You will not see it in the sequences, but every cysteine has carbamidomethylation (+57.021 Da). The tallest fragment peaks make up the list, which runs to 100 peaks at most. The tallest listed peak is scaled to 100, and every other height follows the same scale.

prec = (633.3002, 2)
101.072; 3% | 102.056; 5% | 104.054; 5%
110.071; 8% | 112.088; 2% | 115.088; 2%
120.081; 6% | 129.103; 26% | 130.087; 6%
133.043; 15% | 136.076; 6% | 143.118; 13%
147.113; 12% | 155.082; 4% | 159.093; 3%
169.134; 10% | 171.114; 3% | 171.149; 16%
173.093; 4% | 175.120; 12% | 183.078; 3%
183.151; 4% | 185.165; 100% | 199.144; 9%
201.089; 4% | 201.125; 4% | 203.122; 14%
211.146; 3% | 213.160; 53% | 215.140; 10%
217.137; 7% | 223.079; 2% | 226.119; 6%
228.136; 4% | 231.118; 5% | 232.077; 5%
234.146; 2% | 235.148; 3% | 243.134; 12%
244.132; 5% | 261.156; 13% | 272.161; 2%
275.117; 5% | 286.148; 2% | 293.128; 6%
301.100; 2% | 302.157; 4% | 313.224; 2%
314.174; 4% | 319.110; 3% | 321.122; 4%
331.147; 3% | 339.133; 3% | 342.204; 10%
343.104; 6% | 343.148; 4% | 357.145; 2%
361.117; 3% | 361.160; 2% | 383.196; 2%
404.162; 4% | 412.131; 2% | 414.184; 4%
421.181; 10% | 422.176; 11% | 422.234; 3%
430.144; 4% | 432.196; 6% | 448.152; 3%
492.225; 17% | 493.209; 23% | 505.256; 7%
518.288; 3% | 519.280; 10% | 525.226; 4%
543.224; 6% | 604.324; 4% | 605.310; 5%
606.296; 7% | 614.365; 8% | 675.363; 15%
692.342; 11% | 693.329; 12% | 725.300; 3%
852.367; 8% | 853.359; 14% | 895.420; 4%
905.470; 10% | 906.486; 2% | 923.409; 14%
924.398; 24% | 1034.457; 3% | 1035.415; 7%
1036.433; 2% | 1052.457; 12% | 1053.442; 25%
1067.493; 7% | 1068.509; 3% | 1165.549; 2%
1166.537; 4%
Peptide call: VLEACSIACN(+0.98)K (0.90); or VLEACSIACNK isolated at M+1 (0.05)
Either deamidation, or the instrument picked a heavier isotope.
Explained intensity: 47%
Observed mass: 1264.586 Da
Fragment annotation for the leading candidate: 185.165 [a2], 213.160 [b2], 129.103 [y1-H2O], 1053.442 [y9], 924.398 [y8], 493.209 [y4], 133.043 [imm. C(cam)], 853.359 [y7], 693.329 [y6], 147.113 [y1], 422.176 [y3], 342.204 [b3], 1035.415 [y9-H2O], 606.296 [y5], 432.196 [internal ACSI], 130.087 [y1-NH3], 102.056 [imm. E], 244.132 [y2-H2O], 1166.537 [y10], 314.174 [internal LEA], 404.162 [y3-H2O], 319.110 [internal ACS], 448.152 [internal EACS], 361.117 [internal EAC], 301.100 [internal ACS-H2O], 272.161 [internal SIA]

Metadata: Source organism: Homo sapiens. Sample conditions: material: liver tissue; method: LC-MS/MS, Q Exactive HF. The digest was prepared with trypsin. Which fragmentation method? HCD.